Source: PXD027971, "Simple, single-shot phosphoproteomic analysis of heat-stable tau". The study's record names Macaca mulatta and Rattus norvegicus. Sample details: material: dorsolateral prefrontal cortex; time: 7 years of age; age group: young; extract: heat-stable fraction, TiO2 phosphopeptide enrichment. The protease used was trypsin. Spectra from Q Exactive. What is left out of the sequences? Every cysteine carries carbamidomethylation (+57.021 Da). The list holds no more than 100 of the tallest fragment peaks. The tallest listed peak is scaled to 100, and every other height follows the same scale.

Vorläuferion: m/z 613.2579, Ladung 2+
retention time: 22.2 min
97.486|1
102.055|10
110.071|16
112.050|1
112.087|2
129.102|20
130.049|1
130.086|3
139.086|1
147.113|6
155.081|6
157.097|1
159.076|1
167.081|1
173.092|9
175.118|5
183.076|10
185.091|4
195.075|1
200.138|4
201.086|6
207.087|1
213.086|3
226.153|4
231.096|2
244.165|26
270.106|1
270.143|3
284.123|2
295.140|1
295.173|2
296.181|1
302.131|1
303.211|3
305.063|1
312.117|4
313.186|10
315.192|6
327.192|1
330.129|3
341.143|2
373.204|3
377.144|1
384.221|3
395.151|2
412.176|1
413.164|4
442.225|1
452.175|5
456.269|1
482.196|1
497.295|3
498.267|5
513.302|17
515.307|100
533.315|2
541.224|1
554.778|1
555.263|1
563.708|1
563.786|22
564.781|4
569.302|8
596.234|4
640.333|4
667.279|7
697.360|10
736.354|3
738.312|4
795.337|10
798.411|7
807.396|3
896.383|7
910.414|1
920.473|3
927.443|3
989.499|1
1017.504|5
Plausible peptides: {"EAETGAANAS(ph)PK": "very strong, 99%"}
PTMs: phosphorylation on S10
Monoisotopic mass: 1224.5024 Da
Precursor error: -0.9 ppm
Bonds covered: 8 of 11
Measured neutral mass: 1224.501 Da
Peak identities:
ion	m/z
a1	102.055
y1-H2O	129.102
y1-NH3	130.086
y1	147.113
a2	173.092
b2-H2O	183.076
b2	201.086
y2-H2O	226.153
y2	244.165
a3	302.131
b3-H2O	312.117
y3-H3PO4	313.186
b3	330.129
y4-H3PO4	384.221
b4-H2O	413.164
y4	482.196
y5-H3PO4	498.267
b6-H2O	541.224
y6-H3PO4	569.302
y7-H3PO4	640.333
y6	667.279
y8-H3PO4	697.360
y7	738.312
y8	795.337
y9-H3PO4	798.411
y9	896.383
y10-H3PO4	927.443